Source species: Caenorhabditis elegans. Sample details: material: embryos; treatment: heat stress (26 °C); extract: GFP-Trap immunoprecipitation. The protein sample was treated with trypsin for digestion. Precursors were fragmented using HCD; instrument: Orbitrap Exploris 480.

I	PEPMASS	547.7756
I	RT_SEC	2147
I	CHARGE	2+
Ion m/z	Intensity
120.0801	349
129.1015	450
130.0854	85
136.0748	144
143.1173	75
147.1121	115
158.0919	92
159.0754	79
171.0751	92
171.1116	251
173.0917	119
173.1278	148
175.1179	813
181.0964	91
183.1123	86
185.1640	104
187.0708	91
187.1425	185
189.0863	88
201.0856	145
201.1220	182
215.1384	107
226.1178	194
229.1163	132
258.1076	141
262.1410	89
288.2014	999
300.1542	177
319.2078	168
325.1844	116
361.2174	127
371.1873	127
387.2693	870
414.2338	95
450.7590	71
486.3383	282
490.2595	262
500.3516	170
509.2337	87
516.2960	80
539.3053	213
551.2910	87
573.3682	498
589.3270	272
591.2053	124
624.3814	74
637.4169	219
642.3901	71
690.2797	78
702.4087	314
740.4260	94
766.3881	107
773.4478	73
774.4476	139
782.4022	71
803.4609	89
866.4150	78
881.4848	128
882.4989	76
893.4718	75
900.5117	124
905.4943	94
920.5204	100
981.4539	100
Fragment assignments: 175.1179 y1 +R | 288.2014 y2 +L | 387.2693 y3 +V | 486.3383 y4 +V | 573.3682 y5 +S | 981.4539 y9 | 171.1116 b2 +LG | 300.1542 b3 +E | 371.1873 b4 +A | 158.0919 y1-NH3 | 591.2053 b6-H2O | 143.1173 a2 | 258.1076 int. GEA
Leading candidate: LGEAC(triox)SVVLR (0.90)
Modifications: trioxidation on C5; Molecular formula: C44H79N13O17S; Intensity explained: 40%; Cleavages seen: 9 of 9; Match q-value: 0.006; From protein: T-complex protein 1 subunit beta (cct-2, P47207); Residues: 361-370; Protein's organism: Caenorhabditis elegans; Order not fixed by the main ion series: none